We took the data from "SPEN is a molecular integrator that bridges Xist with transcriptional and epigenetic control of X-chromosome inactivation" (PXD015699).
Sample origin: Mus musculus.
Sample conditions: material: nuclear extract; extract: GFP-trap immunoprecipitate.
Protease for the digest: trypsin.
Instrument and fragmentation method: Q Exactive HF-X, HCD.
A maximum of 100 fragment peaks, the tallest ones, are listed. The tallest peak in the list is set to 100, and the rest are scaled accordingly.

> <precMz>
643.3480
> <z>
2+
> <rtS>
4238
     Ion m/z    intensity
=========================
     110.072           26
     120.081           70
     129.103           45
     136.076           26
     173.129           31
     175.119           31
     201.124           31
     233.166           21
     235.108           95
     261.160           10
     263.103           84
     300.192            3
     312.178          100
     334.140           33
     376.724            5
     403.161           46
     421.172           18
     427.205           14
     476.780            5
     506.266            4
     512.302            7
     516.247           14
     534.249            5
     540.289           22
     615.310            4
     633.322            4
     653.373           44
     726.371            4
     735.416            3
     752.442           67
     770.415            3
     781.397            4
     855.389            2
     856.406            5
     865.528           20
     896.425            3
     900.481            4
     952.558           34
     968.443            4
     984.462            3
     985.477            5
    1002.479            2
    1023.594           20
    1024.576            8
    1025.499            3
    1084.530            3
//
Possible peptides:
- DFASIVLLDHR (prob. 0.99)
Calculated mass: 1284.6826 Da
Precursor error: -0.9 ppm
Matched intensity: 84%
Cleavages seen: 9 of 10
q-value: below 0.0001
Neutral mass: 1284.681 Da
Explained peaks: 110.072 H immonium, 120.081 F immonium, 173.129 internal-SI-CO, 175.119 y(1), 201.124 internal-SI, 235.108 a(2), 263.103 b(2), 300.192 internal-SIV, 312.178 y(2), 334.140 b(3), 376.724 y(6)++, 403.161 b(4)-H2O, 421.172 b(4), 427.205 y(3), 476.780 y(8)++, 512.302 y(9)++, 516.247 b(5)-H2O, 540.289 y(4), 615.310 b(6)-H2O, 633.322 b(6), 653.373 y(5), 735.416 y(6)-NH3, 752.442 y(6), 865.528 y(7), 952.558 y(8), 1023.594 y(9)